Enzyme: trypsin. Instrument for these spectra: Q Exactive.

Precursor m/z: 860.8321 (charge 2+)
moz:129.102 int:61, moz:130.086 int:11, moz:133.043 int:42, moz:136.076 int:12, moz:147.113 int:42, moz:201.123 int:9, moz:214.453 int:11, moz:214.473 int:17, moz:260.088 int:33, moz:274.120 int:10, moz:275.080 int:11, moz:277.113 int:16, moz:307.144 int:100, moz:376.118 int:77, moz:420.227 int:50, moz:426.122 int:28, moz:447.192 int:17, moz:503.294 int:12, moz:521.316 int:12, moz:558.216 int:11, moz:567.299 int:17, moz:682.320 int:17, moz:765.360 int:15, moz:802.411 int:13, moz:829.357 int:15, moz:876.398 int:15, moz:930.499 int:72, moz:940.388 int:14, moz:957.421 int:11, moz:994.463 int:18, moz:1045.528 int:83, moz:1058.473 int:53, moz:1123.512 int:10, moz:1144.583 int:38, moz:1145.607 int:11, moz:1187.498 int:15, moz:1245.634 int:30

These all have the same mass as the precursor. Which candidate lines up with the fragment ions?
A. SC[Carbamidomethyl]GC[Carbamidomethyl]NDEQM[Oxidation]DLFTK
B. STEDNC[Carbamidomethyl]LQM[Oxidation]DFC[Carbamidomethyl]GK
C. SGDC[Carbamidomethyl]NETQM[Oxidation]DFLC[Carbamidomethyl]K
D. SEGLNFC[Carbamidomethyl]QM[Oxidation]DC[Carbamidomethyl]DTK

The answer is C, SGDC[Carbamidomethyl]NETQM[Oxidation]DFLC[Carbamidomethyl]K.

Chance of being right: 0.99
Assignments: [(129.102, "y1-H2O"), (130.086, "y1-NH3"), (133.043, "immonium C(cam)"), (147.113, "y1"), (260.088, "b3"), (307.144, "y2"), (420.227, "y3"), (567.299, "y4"), (682.320, "y5"), (765.360, "y6-CH4SO"), (829.357, "y6"), (940.388, "y7-NH3"), (957.421, "y7"), (994.463, "y8-CH4SO"), (1058.473, "y8"), (1123.512, "y9-CH4SO"), (1187.498, "y9")]